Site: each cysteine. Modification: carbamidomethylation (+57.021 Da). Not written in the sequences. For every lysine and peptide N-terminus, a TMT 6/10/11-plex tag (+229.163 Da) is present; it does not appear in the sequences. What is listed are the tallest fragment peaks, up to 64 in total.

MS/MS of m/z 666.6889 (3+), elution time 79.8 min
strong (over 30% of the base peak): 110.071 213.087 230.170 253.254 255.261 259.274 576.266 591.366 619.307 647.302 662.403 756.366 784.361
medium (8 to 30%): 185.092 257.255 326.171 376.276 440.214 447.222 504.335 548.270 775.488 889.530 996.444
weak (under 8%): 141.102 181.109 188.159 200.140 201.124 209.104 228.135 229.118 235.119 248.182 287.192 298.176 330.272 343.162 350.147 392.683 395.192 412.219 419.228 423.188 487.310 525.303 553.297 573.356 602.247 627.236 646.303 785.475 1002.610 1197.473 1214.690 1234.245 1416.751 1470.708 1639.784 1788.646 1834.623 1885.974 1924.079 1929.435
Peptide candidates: {"GCEAHPDLNLASQK": 0.99}
Elemental formula: C79[13C]8H142N22[15N]2O27S
Error: +2.1 ppm
Cleavages seen: 12 of 13
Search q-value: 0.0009
Observed mass: 1997.045 Da
Peak labels: 376.28 (y1), 504.34 (y2), 591.37 (y3), 662.40 (y4), 775.49 (y5), 889.53 (y6), 1002.61 (y7), 1214.69 (y9), 287.19 (b1), 447.22 (b2), 576.27 (b3), 647.30 (b4), 784.36 (b5), 392.68 (b5²⁺), 996.44 (b7), 487.31 (y2-NH3), 573.36 (y3-H2O), 419.23 (a2), 548.27 (a3), 619.31 (a4), 756.37 (a5), 181.11 (internal-AH-CO), 185.09 (internal-PD-CO), 200.14 (internal-LN-CO), 201.12 (internal-DL-CO), 209.10 (internal-AH), 213.09 (internal-PD), 228.14 (internal-LN), 229.12 (internal-DL), 235.12 (internal-HP), 326.17 (internal-PDL), 343.16 (internal-DLN), 350.15 (internal-HPD), 440.21 (internal-PDLN), 553.30 (internal-PDLNL), 110.07 (H immonium), 230.17 (intact tag)

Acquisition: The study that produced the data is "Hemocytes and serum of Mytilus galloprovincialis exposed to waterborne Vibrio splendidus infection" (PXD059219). Sample species: Mytilus galloprovincialis. Sample conditions: run type: fraction series; material: hemocytes; tmt mix: 5 control and 5 Vibrio splendidus infected pools; fraction: high pH fraction 4. Peptides were generated by digestion with trypsin. Spectra were acquired on LTQ Orbitrap Elite.